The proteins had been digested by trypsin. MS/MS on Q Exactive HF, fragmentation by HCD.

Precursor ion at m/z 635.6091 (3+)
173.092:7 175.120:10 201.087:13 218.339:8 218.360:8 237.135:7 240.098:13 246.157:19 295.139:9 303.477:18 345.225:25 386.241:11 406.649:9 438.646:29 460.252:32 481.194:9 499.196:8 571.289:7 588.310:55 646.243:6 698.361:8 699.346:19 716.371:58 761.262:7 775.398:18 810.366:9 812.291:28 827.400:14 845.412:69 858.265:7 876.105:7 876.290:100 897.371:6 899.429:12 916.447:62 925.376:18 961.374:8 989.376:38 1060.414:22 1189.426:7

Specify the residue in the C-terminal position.
Arginine (R)

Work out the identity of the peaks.
- 175.120: y_1 +R
- 246.157: y_2 +A
- 345.225: y_3 +V
- 460.252: y_4 +D
- 588.310: y_5 +Q
- 716.371: y_6 +Q
- 845.412: y_7 +E
- 916.447: y_8 +A
- 237.135: b_2 +VH
- 499.196: b_4 +DM(+15.99)
- 646.243: b_5 +M(+15.99)
- 761.262: b_6 +D
- 876.290: b_7 +D
- 438.646: b_7(2+)
- 989.376: b_8 +I
- 1060.414: b_9 +A
- 571.289: y_5-17
- 698.361: y_6-18
- 699.346: y_6-17
- 827.400: y_7-18
- 899.429: y_8-17
- 481.194: b_4-18
- 812.291: b_7-64
- 858.265: b_7-18
- 925.376: b_8-64
- 961.374: a_8
- 173.092: int AE-28
- 201.087: int AE

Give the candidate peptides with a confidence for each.
VHDM(+15.99)M(+15.99)DDIAEQQDVAR
How sure: 99%